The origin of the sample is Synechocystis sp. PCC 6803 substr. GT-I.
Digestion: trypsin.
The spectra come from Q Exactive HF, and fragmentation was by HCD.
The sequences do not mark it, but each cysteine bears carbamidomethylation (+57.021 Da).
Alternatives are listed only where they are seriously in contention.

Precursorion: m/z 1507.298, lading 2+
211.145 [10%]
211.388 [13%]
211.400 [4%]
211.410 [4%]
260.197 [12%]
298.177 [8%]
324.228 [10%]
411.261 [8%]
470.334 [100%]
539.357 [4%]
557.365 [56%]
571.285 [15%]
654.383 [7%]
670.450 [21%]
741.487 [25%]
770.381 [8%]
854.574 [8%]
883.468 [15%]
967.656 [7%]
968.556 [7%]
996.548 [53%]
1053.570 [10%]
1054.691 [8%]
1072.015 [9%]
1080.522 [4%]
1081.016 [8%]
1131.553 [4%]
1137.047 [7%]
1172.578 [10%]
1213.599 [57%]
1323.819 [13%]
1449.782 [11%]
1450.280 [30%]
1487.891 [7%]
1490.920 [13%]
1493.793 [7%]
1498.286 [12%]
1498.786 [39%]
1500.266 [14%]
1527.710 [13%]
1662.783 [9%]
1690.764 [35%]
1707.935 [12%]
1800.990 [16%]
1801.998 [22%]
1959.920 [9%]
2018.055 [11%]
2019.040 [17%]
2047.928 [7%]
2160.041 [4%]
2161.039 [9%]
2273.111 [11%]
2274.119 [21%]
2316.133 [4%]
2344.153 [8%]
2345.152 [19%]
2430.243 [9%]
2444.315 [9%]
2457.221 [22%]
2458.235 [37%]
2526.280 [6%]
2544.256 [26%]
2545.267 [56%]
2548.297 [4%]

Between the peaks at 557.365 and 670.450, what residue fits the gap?
Difference 113.085, in line with leucine or isoleucine (L/I) (residue mass 113.084).

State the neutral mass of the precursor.
3012.581 Da, the result of (m/z minus 1.00728) times 2.

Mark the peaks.
260.197: y2+, 470.334: y4+, 557.365: y5+, 670.450: y6+, 741.487: y7+, 854.574: y8+, 967.656: y9+, 1054.691: y10+, 1323.819: y13+, 1800.990: y17+, 2018.055: y19+, 1449.782: y27++, 571.285: b5+, 770.381: b7+, 883.468: b8+, 996.548: b9+, 1053.570: b10+, 1213.599: b11+, 1527.710: b14+, 1690.764: b15+, 1959.920: b18+, 2160.041: b20+, 1080.522: b20++, 2273.111: b21+, 1137.047: b21++, 2344.153: b22+, 1172.578: b22++, 2457.221: b23+, 2544.256: b24+, 539.357: y5-H2O+, 1072.015: b20-NH3++, 2526.280: b24-H2O+, 968.556: a9+, 1662.783: a15+, 1498.286: prec-H2O++, 1498.786: prec-NH3++, 211.145: internal-PL, 298.177: internal-LSP, 324.228: internal-PLL, 411.261: internal-LSPL, 1081.016: b20++ iso1, 1450.280: y27++ iso1, 1801.998: y17+ iso1, 2161.039: b20+ iso1, 2274.119: b21+ iso1, 2345.152: b22+ iso1, 2458.235: b23+ iso1, 2545.267: b24+ iso1

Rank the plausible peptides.
DAIRDAQLIGCPGCYPTASLLALSPLLK
Confidence in the match: 99%